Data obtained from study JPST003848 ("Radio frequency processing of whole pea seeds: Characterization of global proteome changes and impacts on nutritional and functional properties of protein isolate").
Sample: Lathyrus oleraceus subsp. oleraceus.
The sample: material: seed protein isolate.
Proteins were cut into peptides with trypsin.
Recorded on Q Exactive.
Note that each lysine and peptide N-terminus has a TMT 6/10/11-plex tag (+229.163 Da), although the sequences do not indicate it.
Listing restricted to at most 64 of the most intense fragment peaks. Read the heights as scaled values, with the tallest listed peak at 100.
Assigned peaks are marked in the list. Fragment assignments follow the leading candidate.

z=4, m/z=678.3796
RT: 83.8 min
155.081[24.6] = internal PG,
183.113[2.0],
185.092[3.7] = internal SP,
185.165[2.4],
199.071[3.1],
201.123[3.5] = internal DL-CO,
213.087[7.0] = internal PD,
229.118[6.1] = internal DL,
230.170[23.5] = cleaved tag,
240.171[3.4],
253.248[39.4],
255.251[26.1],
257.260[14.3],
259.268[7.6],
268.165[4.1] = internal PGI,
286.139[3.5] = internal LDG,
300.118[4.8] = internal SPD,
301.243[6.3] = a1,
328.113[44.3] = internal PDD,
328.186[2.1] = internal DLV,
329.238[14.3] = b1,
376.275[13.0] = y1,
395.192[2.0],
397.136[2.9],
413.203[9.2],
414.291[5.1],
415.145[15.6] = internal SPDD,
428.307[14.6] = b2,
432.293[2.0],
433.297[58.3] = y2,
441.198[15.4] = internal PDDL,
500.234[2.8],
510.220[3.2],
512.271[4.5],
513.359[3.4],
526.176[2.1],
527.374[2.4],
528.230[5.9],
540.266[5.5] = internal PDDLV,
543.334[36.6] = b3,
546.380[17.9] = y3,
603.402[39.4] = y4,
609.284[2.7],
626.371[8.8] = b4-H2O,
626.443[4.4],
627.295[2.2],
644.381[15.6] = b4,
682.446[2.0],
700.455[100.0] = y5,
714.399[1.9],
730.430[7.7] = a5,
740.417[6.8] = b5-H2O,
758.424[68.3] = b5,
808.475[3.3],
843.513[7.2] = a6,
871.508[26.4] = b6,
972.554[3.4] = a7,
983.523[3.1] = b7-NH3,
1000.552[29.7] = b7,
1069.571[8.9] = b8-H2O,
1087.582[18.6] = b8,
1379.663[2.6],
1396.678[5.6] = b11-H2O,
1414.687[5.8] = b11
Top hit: VVDTNLESPDDLVLDGVPGIGK (confident, 99%)
Mods: only the fixed ones; Calculated mass: 2709.4842 Da; Matched intensity: 81%; Measured neutral mass: 2709.489 Da